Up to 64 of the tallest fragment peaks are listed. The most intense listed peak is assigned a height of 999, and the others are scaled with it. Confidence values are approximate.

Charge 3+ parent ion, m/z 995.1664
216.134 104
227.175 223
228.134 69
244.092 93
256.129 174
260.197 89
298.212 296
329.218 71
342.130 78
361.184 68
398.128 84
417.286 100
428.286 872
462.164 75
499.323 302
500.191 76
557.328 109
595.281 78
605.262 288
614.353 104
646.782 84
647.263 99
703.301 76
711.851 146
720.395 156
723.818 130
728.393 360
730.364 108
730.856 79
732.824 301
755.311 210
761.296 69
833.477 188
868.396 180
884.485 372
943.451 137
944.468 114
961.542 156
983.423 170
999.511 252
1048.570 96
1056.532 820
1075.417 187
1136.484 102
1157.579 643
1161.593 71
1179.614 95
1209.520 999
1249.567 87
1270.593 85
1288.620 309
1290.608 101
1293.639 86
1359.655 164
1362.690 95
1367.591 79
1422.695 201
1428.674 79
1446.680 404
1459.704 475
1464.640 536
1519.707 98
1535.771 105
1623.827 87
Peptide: SKIVEYLQSMNEISAMTGDGVNDAPALK selected as M+2 (prob. 99%)
Monoisotopic mass: 2980.4522 Da | Bond coverage: 22 of 27 | Neutral mass: 2982.477 Da (M+2 peak)
Interpreted peaks:
216.134 104 b2+
227.175 223 ?
228.134 69 ?
244.092 93 NE internal
256.129 174 ?
260.197 89 y2+
298.212 296 ?
329.218 71 b3+
342.130 78 ?
361.184 68 ?
398.128 84 ?
417.286 100 ?
428.286 872 b4+
462.164 75 SMNE internal
499.323 302 y5+
500.191 76 ?
557.328 109 b5+
595.281 78 ?
605.262 288 ?
614.353 104 y6+
646.782 84 ?
647.263 99 ?
703.301 76 ?
711.851 146 b12++
720.395 156 b6+
723.818 130 ?
728.393 360 y7+
730.364 108 ?
730.856 79 ?
732.824 301 ?
755.311 210 ?
761.296 69 ?
833.477 188 b7+
868.396 180 ?
884.485 372 y9+
943.451 137 ?
944.468 114 ?
961.542 156 b8+
983.423 170 ?
999.511 252 y10+
1048.570 96 b9+
1056.532 820 y11+
1075.417 187 ?
1136.484 102 ?
1157.579 643 y12+
1161.593 71 b10-H2O+
1179.614 95 b10+
1209.520 999 ?
1249.567 87 ?
1270.593 85 ?
1288.620 309 y13+
1290.608 101 ?
1293.639 86 b11+
1359.655 164 y14+
1362.690 95 ?
1367.591 79 ?
1422.695 201 b12+
1428.674 79 y15-H2O+
1446.680 404 y15+
1459.704 475 ?
1464.640 536 ?
1519.707 98 ?
1535.771 105 b13+
1623.827 87 ?

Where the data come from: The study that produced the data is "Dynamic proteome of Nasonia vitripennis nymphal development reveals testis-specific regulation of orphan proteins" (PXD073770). The sample was prepared from Nasonia vitripennis. Digestion of the proteins employed trypsin. Instrument: Q Exactive HF.